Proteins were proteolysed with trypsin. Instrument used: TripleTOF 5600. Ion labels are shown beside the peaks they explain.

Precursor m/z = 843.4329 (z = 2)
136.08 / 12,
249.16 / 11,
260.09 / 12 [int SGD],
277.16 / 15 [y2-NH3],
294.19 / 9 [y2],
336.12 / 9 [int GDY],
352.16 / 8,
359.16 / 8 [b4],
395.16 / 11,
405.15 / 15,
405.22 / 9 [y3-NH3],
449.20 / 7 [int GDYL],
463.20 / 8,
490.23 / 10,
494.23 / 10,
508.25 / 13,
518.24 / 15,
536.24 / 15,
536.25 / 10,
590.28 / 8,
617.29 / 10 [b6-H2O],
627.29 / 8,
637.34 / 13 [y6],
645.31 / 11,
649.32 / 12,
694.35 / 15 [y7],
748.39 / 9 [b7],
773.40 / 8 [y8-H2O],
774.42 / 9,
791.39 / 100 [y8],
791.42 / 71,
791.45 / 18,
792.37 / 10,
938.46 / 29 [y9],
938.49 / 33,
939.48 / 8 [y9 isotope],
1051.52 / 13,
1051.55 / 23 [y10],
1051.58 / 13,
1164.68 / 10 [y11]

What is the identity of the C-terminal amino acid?
Residue: lysine (K).

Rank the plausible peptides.
VSGDYLLFPGGGTQFK
Confidence: very high, 99%